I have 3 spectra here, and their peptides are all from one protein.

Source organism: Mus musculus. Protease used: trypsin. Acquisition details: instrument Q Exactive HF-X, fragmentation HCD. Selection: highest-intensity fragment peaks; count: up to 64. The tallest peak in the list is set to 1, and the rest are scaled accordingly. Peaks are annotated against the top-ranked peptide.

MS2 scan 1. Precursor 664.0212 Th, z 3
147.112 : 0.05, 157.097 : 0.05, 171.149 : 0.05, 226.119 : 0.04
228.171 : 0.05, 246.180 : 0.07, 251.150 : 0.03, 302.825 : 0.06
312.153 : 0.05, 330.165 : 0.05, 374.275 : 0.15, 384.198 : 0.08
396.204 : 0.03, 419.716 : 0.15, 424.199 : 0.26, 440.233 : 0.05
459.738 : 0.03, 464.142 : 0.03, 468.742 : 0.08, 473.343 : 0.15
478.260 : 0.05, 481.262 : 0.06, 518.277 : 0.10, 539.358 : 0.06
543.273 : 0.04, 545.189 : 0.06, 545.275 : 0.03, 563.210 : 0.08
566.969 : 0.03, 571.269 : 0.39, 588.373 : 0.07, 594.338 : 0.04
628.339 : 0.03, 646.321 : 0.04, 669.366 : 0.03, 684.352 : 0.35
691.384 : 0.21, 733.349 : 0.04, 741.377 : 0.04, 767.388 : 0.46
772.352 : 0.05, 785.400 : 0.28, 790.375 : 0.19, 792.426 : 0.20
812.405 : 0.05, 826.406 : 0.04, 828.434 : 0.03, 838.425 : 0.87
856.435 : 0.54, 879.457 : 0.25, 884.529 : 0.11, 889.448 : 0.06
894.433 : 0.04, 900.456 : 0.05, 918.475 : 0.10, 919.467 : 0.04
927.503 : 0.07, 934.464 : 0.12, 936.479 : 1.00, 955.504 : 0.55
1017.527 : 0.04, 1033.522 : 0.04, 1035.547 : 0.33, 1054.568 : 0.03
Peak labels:
* 147.11 = y1
* 157.10 = int. VG
* 228.17 = y2-H2O
* 246.18 = y2
* 251.15 = int. LH
* 374.28 = y3
* 384.20 = b6-H2O++
* 396.20 = a3
* 419.72 = b7-H2O++
* 424.20 = b3
* 440.23 = y8++
* 459.74 = y9-H2O++
* 468.74 = y9++
* 473.34 = y4
* 478.26 = b8++
* 518.28 = y10++
* 543.27 = a4
* 571.27 = b4
* 588.37 = y5
* 684.35 = b5
* 691.38 = y6
* 767.39 = b6-H2O
* 785.40 = b6
* 792.43 = y7
* 838.43 = b7-H2O
* 856.44 = b7
* 879.46 = y8
* 918.48 = y9-H2O
* 927.50 = a8
* 936.48 = y9
* 955.50 = b8
* 1017.53 = y10-H2O
* 1035.55 = y10
* 1054.57 = b9
Candidate: [+42.0106]-MLHFLTAVVGSTCDVKVK (0.99)

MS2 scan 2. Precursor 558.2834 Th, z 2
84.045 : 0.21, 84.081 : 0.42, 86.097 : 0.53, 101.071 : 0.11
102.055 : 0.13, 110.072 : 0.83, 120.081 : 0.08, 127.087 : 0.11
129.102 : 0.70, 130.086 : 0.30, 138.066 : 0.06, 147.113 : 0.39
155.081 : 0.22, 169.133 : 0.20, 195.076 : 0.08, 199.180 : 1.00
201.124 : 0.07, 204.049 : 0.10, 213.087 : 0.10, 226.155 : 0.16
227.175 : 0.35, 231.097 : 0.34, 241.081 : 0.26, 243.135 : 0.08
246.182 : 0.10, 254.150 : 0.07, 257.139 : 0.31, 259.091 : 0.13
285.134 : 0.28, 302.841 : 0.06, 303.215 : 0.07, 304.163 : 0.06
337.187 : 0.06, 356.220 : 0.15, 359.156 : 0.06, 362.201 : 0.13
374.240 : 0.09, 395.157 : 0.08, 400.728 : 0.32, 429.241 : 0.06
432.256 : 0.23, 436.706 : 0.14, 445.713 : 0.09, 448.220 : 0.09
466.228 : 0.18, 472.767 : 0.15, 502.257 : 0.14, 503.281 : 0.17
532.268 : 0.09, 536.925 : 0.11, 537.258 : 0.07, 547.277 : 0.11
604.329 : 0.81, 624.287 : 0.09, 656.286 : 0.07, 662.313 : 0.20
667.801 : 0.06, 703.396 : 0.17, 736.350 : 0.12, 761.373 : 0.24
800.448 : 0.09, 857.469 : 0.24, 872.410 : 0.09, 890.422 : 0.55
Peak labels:
* 84.05 = imm. E-H2O
* 84.08 = imm. K-NH3
* 101.07 = imm. Q
* 102.06 = a1
* 129.10 = y1-H2O
* 130.09 = y1-NH3
* 147.11 = y1
* 231.10 = a2
* 241.08 = b2-H2O
* 246.18 = y2
* 254.15 = int. GPV
* 259.09 = b2
* 359.16 = int. TEQ
* 374.24 = y3
* 395.16 = b4-H2O
* 400.73 = y7++
* 429.24 = y8++
* 503.28 = y4
* 604.33 = y5
* 703.40 = y6
* 800.45 = y7
* 857.47 = y8
Candidate: EEGPVTEQVK (0.99)
Probably mixed in: LIEVDDERK/2 at m/z 558.80, with b2 227.18, y2 303.22, b3 356.22, y3 432.26, y5 662.31, y6 761.37, y7 890.42

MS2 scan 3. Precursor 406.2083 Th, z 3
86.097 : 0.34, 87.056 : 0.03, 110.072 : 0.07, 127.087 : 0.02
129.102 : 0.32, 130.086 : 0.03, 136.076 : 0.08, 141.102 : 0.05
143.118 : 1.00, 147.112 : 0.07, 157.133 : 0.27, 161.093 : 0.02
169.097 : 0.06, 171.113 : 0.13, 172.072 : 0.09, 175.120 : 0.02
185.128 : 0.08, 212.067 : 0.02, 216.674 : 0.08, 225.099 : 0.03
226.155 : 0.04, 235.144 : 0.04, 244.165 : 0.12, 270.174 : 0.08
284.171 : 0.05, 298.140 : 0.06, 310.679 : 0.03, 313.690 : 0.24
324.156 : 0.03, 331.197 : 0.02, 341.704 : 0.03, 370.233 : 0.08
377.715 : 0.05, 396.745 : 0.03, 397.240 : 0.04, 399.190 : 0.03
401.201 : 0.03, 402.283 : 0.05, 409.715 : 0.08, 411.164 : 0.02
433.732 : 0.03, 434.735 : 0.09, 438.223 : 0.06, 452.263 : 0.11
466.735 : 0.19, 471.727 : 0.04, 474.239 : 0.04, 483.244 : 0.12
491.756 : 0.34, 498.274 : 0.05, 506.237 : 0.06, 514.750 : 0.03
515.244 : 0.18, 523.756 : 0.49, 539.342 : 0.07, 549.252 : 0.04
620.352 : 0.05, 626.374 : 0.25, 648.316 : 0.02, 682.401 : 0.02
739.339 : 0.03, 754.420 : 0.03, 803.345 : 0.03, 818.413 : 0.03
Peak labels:
* 86.10 = imm. L/I
* 87.06 = imm. N
* 129.10 = y1-H2O
* 130.09 = y1-NH3
* 143.12 = a2
* 147.11 = y1
* 171.11 = b2
* 172.07 = int. NG
* 226.16 = y2-H2O
* 244.17 = y2
* 331.20 = y3
* 377.72 = y7-CH4SO++
* 401.20 = y7-NH3++
* 409.72 = y7++
* 434.74 = y9-CH4SO++
* 438.22 = y8++
* 466.74 = y9++
* 491.76 = y10-CH4SO++
* 514.75 = y10-H2O++
* 515.24 = y10-NH3++
* 523.76 = y10++
* 754.42 = y7-CH4SO
* 818.41 = y7
Candidate: GINGGPSRM[+15.9949]SPK (0.99)

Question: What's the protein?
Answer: Ataxin-2-like protein (Atxn2l, Q7TQH0).

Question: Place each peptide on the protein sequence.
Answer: MLHFLTAVVGSTCDVKVK (121-138), GINGGPSRMSPK (398-409), EEGPVTEQVK (649-658).

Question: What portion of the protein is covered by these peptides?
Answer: Coverage = 40/1049 residues = 4%.